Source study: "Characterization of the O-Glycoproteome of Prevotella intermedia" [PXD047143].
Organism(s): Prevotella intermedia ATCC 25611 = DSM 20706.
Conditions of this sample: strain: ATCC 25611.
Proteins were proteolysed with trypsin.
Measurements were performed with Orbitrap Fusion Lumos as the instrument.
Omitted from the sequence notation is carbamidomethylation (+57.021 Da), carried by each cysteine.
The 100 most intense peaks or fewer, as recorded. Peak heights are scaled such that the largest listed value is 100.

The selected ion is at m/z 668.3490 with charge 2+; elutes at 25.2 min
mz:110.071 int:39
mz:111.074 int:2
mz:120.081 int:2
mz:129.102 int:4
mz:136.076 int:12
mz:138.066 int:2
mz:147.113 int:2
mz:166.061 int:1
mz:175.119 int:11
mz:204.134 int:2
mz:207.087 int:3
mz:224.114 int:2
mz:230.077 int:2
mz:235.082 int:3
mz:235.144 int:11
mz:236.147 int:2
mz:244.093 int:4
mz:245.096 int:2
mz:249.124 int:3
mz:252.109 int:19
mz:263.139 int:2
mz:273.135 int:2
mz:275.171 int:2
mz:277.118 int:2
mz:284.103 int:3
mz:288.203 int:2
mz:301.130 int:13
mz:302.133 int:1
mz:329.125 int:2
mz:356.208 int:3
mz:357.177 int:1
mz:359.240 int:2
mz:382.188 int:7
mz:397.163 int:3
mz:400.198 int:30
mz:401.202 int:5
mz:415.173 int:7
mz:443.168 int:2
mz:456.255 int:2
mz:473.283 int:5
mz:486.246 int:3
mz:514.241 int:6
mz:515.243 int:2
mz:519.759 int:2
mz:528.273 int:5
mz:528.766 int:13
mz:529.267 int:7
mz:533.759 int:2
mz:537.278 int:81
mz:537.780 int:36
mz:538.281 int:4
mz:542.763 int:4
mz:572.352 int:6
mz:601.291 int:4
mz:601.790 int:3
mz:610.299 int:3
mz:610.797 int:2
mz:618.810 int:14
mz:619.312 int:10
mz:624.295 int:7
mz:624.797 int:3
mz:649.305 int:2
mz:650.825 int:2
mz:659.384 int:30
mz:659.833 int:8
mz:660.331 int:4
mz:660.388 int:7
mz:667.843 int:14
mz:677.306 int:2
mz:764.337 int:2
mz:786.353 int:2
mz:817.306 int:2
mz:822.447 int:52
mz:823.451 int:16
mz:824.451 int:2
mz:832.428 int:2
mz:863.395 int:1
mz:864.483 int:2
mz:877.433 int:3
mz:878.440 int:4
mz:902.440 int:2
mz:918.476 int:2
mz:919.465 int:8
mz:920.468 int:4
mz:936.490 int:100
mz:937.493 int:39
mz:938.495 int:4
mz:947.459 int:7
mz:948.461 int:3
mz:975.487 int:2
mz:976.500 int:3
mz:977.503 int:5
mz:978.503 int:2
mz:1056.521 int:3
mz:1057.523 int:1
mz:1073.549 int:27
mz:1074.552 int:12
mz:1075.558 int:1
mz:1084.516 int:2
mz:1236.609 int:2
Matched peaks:
immonium H 110.071
immonium H iso1 111.074
immonium Y 136.076
y1 175.119
internal-HN-CO 224.114
a2 235.144
a2 iso1 236.147
internal-HN 252.109
b2 263.139
internal-YH-CO 273.135
y2 288.203
internal-YH 301.130
internal-YH iso1 302.133
y3 359.240
b3-H2O 382.188
b3 400.198
b3 iso1 401.202
internal-YHN 415.173
y4-NH3 456.255
y4 473.283
a4 486.246
b4 514.241
b4 iso1 515.243
y9-H2O^2 528.273
y9-NH3^2 528.766
y9-NH3^2 iso1 529.267
y9^2 537.278
y9^2 iso1 537.780
y9^2 iso2 538.281
y5 572.352
y10-NH3^2 610.299
y10-NH3^2 iso1 610.797
y10^2 618.810
y10^2 iso1 619.312
y6 659.384
precursor-NH3^2 659.833
precursor-NH3^2 iso1 660.331
y6 iso1 660.388
b5 677.306
b6 764.337
y7 822.447
y7 iso1 823.451
y7 iso2 824.451
y8-H2O 918.476
y8-NH3 919.465
y8-NH3 iso1 920.468
y8 936.490
y8 iso1 937.493
y8 iso2 938.495
y9-NH3 1056.521
y9-NH3 iso1 1057.523
y9 1073.549
y9 iso1 1074.552
y9 iso2 1075.558
y10 1236.609
Leading candidate: VYHNYSVNALR
Confidence: 0.90
Other contenders: n/a
PTMs: none
Formula: C60H90N18O17